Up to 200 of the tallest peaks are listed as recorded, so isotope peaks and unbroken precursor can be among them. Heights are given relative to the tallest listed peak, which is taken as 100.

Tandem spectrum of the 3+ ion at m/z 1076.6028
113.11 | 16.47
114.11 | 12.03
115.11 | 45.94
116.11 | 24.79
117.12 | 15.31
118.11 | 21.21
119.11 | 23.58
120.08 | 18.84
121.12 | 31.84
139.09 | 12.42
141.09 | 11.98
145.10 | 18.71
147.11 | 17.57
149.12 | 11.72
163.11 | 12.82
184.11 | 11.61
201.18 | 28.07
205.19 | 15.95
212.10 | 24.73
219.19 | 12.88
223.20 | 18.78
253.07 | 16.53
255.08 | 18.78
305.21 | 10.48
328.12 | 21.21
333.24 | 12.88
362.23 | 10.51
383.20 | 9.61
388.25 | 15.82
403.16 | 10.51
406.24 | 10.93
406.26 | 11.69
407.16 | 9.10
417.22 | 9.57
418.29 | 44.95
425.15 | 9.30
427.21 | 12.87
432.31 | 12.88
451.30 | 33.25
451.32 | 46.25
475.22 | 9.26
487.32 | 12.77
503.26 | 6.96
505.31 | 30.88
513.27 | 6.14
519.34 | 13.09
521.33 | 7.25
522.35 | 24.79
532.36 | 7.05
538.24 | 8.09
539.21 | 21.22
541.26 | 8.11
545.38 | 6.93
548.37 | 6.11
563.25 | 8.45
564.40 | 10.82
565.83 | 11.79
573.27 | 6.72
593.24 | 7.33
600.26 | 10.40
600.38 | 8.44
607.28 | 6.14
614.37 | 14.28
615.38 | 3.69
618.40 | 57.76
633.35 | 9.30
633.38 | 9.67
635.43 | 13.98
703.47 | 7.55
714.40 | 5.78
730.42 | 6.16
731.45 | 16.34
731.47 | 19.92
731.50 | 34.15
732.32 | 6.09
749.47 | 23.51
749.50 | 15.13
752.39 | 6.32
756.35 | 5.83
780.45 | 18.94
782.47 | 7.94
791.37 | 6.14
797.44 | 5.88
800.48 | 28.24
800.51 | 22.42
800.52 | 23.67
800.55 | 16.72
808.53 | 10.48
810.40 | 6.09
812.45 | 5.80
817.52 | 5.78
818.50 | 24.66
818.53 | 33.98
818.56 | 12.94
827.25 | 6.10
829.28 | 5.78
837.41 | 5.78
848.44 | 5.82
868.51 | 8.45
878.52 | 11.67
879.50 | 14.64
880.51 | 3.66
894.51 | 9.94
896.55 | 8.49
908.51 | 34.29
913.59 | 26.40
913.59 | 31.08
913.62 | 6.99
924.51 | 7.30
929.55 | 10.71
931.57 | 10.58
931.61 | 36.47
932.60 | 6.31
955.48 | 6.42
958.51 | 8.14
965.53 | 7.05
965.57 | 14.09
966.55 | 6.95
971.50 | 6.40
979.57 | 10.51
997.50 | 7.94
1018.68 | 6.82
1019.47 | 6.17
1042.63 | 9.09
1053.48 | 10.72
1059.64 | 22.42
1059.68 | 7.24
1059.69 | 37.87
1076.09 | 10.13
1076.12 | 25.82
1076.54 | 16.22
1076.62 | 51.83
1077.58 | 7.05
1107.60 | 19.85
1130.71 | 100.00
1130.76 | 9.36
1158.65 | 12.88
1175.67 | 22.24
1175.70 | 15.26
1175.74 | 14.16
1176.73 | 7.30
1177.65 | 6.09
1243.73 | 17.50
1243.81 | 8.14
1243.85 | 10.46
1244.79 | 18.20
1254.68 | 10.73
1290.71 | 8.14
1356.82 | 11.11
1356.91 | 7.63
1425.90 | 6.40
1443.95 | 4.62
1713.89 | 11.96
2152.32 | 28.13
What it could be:
1. [iTRAQ8plex]-TVLLSIQALLSAPNPDDPLSENIAK[iTRAQ8plex], probability 0.99
Mods: an iTRAQ 8-plex tag on the N-terminus and an iTRAQ 8-plex tag on K25; Calculated monoisotopic mass: 3226.8274 Da; Matched intensity: 40%; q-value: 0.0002; Observed mass: 3226.787 Da; Order not fixed by the main ion series: L10-A12, P13-D16, P18-L19
Fragment assignments:
y1	451.32
y2	522.35
y3	635.43
y4	749.47
y5	878.52
y6	965.57
y8	1175.70
y9	1290.71
y13	1713.89
y23+++	908.51
b1	406.26
b3	618.40
b4	731.50
b5	818.53
b6	931.61
b7	1059.69
b8	1130.71
b9	1243.81
y4-H2O	731.47
y8-NH3	1158.65
y13-H2O++	848.44
b2-H2O	487.32
b5-H2O	800.52
b6-H2O	913.59
b7-NH3	1042.63
b11-H2O	1425.90
parent+++	1076.62
int(PDD)	328.12
int(PNPDD)	539.21
int(PLSEN)	541.26
tag reporter	113.11
tag reporter	114.11
tag reporter	115.11
tag reporter	116.11
tag reporter	117.12
tag reporter	118.11
tag reporter	119.11
tag reporter	121.12

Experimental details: Derived from Arachis hypogaea. Experimental condition: run type: fraction series; material: shell; extract: high-pH reversed-phase peptide fraction; itraq channels: mixed treatment conditions. Digest: trypsin. Tandem mass spectra were obtained on TripleTOF 5600.